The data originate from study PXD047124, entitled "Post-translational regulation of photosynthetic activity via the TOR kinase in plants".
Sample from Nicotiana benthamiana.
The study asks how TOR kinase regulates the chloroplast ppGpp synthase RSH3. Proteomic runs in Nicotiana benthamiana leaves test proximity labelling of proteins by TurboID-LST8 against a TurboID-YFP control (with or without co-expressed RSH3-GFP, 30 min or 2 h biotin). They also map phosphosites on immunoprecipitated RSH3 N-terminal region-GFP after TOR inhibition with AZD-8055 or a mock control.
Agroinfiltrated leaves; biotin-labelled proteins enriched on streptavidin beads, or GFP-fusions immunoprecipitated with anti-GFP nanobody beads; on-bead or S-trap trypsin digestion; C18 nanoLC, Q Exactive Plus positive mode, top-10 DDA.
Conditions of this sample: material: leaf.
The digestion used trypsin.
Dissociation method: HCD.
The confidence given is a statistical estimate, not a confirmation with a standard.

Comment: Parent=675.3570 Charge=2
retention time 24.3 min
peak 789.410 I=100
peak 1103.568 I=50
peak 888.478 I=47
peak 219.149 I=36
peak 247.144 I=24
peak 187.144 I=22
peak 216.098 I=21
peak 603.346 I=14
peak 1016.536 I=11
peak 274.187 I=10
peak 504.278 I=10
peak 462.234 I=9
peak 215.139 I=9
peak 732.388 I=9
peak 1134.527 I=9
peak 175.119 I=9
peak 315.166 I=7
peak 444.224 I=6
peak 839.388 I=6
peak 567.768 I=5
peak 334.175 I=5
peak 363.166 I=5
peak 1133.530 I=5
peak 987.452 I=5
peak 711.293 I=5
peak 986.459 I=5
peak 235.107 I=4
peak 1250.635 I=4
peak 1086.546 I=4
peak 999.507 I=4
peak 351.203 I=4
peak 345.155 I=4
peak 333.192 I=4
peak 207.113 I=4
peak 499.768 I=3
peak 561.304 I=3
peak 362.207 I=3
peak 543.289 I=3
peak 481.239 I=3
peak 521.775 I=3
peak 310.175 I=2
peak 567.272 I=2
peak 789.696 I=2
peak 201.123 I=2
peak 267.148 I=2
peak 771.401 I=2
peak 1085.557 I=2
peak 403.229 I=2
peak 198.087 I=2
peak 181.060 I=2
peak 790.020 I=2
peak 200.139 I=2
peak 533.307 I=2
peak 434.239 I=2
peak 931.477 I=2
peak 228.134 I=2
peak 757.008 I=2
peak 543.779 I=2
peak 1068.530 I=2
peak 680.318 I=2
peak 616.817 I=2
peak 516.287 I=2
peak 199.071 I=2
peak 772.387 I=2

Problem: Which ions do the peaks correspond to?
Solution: 175.119 y1 +R, 274.187 y2 +V, 403.229 y3 +E, 504.278 y4 +T, 603.346 y5 +V, 732.388 y6 +E, 789.410 y7 +G, 888.478 y8 +V, 1016.536 y9 +Q, 1103.568 y10 +S, 1250.635 y11 +F, 247.144 b2 +VF, 334.175 b3 +S, 462.234 b4 +Q, 561.304 b5 +V, 771.401 y7-H2O, 772.387 y7-NH3, 999.507 y9-NH3, 499.768 y9-H2O++, 1085.557 y10-H2O, 1086.546 y10-NH3, 543.779 y10-NH3++, 616.817 y11-H2O++, 444.224 b4-H2O, 543.289 b5-H2O, 219.149 a2, 434.239 a4, 533.307 a5, 198.087 SQ-H2O internal, 200.139 QV-CO internal, 201.123 VT internal, 207.113 FS-CO internal, 216.098 SQ internal, 228.134 QV internal, 235.107 FS internal, 315.166 SQV internal, 345.155 FSQ-H2O internal, 363.166 FSQ internal

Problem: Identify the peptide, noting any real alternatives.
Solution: VFSQVGEVTEVR
Probability: 99%
Probably mixed in: TIFFKDDGNYK [z=2] - 215.139 b2, 310.175 y2, 362.207 b3, 481.239 y4, 711.293 y6, 839.388 y7, 986.459 y8, 1133.530 y9